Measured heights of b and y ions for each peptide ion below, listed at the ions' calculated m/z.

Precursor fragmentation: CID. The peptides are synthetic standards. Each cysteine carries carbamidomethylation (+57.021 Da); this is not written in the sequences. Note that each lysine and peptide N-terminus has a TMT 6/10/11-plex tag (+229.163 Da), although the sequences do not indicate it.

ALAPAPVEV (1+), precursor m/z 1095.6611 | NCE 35
414.291:39 (b2)
443.250:20 (y4)
485.328:100 (b3)
514.287:2 (y5)
582.381:12 (b4)
611.340:41 (y6)
653.418:92 (b5)
682.377:16 (y7)
750.471:3 (b6)
795.461:6 (y8)
849.540:49 (b7)
978.582:73 (b8)

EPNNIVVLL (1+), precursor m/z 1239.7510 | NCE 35
359.213:3 (b1)
570.308:3 (b3)
684.351:17 (b4)
797.435:44 (b5)
881.545:8 (y8)
896.504:70 (b6)
995.572:100 (b7)
1108.656:94 (b8)

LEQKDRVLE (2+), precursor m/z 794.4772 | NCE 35
343.254:8 (b1)
472.297:18 (b2)
479.310:2 (b4^2+)
494.803:1 (y6^2+)
516.314:81 (y4)
536.824:29 (b5^2+)
558.832:17 (y7^2+)
600.355:7 (b3)
614.874:32 (b6^2+)
623.354:6 (y8^2+)
631.341:8 (y5)
664.409:25 (b7^2+)
720.951:63 (b8^2+)
957.613:6 (b4)
988.599:6 (y6)
1072.640:100 (b5)
1116.657:18 (y7)
1228.741:2 (b6)
1245.700:13 (y8)

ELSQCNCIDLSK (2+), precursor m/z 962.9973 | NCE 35
359.213:21 (b1)
376.276:23 (y1)
463.308:23 (y2)
472.297:20 (b2)
559.329:15 (b3)
576.392:100 (y3)
687.387:17 (b4)
691.419:27 (y4)
804.503:12 (y5)
847.418:12 (b5)
1078.576:17 (y7)
1121.492:13 (b7)
1234.576:14 (b8)
1238.607:17 (y8)
1349.603:87 (b9)
1366.666:8 (y9)
1453.698:17 (y10)
1462.687:12 (b10)
1549.719:13 (b11)
1566.782:11 (y11)

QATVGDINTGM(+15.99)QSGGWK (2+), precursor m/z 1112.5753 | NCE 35
358.229:11 (b1)
376.276:11 (y1)
429.266:12 (b2)
530.314:17 (b3)
562.355:5 (y2)
619.377:7 (y3)
629.382:20 (b4)
676.398:12 (y4)
686.403:7 (b5)
763.430:16 (y5)
801.430:100 (b6)
891.489:7 (y6)
914.514:23 (b7)
1028.557:15 (b8)
1038.524:12 (y7)
1095.545:13 (y8)
1129.605:5 (b9)
1186.627:4 (b10)
1196.593:7 (y9)
1310.636:15 (y10)
1333.662:5 (b11)
1423.720:39 (y11)
1461.720:4 (b12)
1538.747:3 (y12)
1548.753:3 (b13)
1595.769:19 (y13)
1605.774:1 (b14)
1662.795:3 (b15)
1694.837:5 (y14)
1795.885:4 (y15)
1848.875:5 (b16)
1866.922:5 (y16)

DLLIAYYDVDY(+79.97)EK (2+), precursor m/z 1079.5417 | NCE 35
345.197:38 (b1)
376.276:59 (y1)
458.281:39 (b2)
505.318:8 (y2)
539.239:3 (y6^2+)
571.365:100 (b3)
620.770:4 (y7^2+)
684.449:80 (b4)
702.302:11 (y8^2+)
737.821:19 (y9^2+)
748.348:63 (y3)
755.486:91 (b5)
794.363:6 (y10^2+)
850.905:19 (y11^2+)
863.375:37 (y4)
907.447:11 (y12^2+)
918.550:49 (b6)
962.443:96 (y5)
1081.613:3 (b7)
1196.640:54 (b8)
1240.534:52 (y7)
1295.708:22 (b9)
1403.597:58 (y8)
1410.735:36 (b10)
1474.634:72 (y9)
1587.718:26 (y10)
1653.765:3 (b11)
1700.802:10 (y11)
1782.808:6 (b12)
1813.886:14 (y12)

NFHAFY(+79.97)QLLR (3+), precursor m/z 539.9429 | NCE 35
175.119:9 (y1)
288.203:10 (y2)
314.674:100 (b3^2+)
344.213:10 (b1)
350.192:67 (b4^2+)
386.691:2 (y5^2+)
401.287:11 (y3)
423.727:14 (b5^2+)
460.225:15 (y6^2+)
491.282:68 (b2)
495.744:36 (y7^2+)
529.346:21 (y4)
545.241:8 (b6^2+)
564.273:7 (y8^2+)
609.271:33 (b7^2+)
628.340:55 (b3)
637.808:3 (y9^2+)
665.813:24 (b8^2+)
699.378:12 (b4)
722.355:6 (b9^2+)
772.375:53 (y5)
846.446:1 (b5)
919.444:56 (y6)
990.481:34 (y7)

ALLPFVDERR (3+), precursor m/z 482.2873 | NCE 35
166.114:42 (y2^2+)
175.119:24 (y1)
230.635:100 (y3^2+)
288.148:6 (y4^2+)
301.207:6 (b1)
331.220:5 (y2)
337.683:6 (y5^2+)
411.217:2 (y6^2+)
414.291:27 (b2)
459.743:23 (y7^2+)
460.263:21 (y3)
516.285:5 (y8^2+)
527.375:83 (b3)
572.827:5 (y9^2+)
575.290:10 (y4)
624.428:2 (b4)
635.871:50 (b9^2+)
674.358:4 (y5)
771.497:23 (b5)
821.426:1 (y6)
870.565:3 (b6)
918.479:2 (y7)
985.592:36 (b7)
1114.635:16 (b8)

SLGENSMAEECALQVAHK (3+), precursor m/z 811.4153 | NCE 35
257.171:6 (y2^2+)
292.690:4 (y3^2+)
317.202:5 (b1)
342.224:3 (y4^2+)
376.276:56 (y1)
406.253:3 (y5^2+)
430.286:8 (b2)
462.795:7 (y6^2+)
487.308:4 (b3)
498.314:4 (y7^2+)
513.335:77 (y2)
578.329:9 (y8^2+)
584.372:100 (y3)
616.350:17 (b4)
642.850:10 (y9^2+)
683.440:63 (y4)
707.372:5 (y10^2+)
730.393:17 (b5)
742.890:8 (y11^2+)
817.425:19 (b6)
851.926:2 (y13^2+)
908.948:8 (y14^2+)
924.583:41 (y6)
948.466:55 (b7)
973.469:2 (y15^2+)
995.620:10 (y7)
1001.980:6 (y16^2+)
1019.503:50 (b8)
1028.985:25 (b17^2+)
1058.522:7 (y17^2+)
1148.546:30 (b9)
1155.651:7 (y8)
1277.588:24 (b10)
1284.693:4 (y9)
1413.736:2 (y10)
1437.619:7 (b11)
1484.773:1 (y11)
1508.656:11 (b12)
1621.740:10 (b13)
1749.798:3 (b14)
1848.867:2 (b15)
1919.904:4 (b16)

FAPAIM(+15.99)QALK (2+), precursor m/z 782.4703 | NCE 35
376.276:39 (y1)
377.239:56 (b1)
448.276:100 (b2)
489.360:22 (y2)
545.328:2 (b3)
558.836:16 (y8^2+)
560.397:15 (y3)
594.355:8 (y9^2+)
616.366:17 (b4)
688.456:15 (y4)
729.450:33 (b5)
835.491:18 (y5)
876.485:7 (b6)
948.575:8 (y6)
1004.544:6 (b7)
1019.612:4 (y7)
1075.581:12 (b8)
1116.665:94 (y8)
1187.702:32 (y9)
1188.665:30 (b9)

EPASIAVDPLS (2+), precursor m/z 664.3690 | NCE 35
219.134:1 (y2)
316.187:34 (y3)
359.213:7 (b1)
431.214:64 (y4)
456.266:1 (b2)
527.303:4 (b3)
530.282:8 (y5)
601.319:25 (y6)
614.335:21 (b4)
714.403:4 (y7)
727.419:30 (b5)
798.456:13 (b6)
801.435:3 (y8)
897.524:100 (b7)
969.525:7 (y10)
1012.551:79 (b8)

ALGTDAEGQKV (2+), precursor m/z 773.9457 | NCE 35
301.207:20 (b1)
414.291:17 (b2)
471.313:11 (b3)
475.344:14 (y2)
572.361:7 (b4)
603.403:4 (y3)
623.846:1 (y10^2+)
660.424:47 (y4)
687.387:100 (b5)
715.406:46 (b10^2+)
758.425:10 (b6)
789.467:10 (y5)
860.504:98 (y6)
887.467:32 (b7)
944.489:5 (b8)
975.531:12 (y7)
1072.547:11 (b9)
1076.578:9 (y8)
1133.600:34 (y9)
1246.684:22 (y10)

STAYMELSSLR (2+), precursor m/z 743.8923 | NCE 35
288.203:3 (y2)
317.202:12 (b1)
375.235:3 (y3)
418.250:16 (b2)
462.267:10 (y4)
489.287:22 (b3)
499.752:1 (y8^2+)
575.351:71 (y5)
585.795:3 (y10^2+)
652.350:48 (b4)
704.394:17 (y6)
783.391:34 (b5)
835.434:23 (y7)
912.433:100 (b6)
998.498:35 (y8)
1025.517:33 (b7)
1069.535:27 (y9)
1112.550:17 (b8)
1170.582:32 (y10)
1199.582:8 (b9)
1312.666:8 (b10)